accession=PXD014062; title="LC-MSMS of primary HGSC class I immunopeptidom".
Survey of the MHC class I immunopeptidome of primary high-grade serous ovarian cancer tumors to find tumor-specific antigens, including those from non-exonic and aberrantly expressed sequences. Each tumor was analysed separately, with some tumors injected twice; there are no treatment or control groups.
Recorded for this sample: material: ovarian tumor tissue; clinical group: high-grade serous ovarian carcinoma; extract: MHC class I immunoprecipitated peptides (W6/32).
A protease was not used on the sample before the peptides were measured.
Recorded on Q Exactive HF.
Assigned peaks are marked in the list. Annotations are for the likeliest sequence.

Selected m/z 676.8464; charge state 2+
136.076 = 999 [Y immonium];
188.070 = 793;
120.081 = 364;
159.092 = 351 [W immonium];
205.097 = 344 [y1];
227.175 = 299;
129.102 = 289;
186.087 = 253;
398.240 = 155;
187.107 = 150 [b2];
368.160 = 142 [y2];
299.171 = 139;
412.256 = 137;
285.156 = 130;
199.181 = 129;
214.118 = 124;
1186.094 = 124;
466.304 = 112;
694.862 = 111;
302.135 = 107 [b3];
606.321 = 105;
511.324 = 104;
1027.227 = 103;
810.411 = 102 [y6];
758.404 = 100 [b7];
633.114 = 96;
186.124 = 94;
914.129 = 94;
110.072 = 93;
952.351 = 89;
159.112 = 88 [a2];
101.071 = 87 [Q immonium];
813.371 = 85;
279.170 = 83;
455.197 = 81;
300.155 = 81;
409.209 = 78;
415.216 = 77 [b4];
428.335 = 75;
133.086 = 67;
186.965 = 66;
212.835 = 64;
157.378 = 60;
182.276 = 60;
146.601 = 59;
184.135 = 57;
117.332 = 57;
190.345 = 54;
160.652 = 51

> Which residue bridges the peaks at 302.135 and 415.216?
The interval measures 113.081 and matches leucine or isoleucine (L/I), residue mass 113.084.

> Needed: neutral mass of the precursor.
Neutral mass = 2 × (m/z − 1.00728) = 1351.678 Da.

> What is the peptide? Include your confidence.
VSDLQKSLNYW
Confidence in the match: confident, 99%

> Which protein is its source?
Glyoxalase domain-containing protein 4 (GLOD4, Q9HC38), residues 160 to 170.

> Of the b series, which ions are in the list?
b2, b3, b4 and b7.

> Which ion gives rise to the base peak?
m/z 136.076: Y immonium, the immonium ion of tyrosine.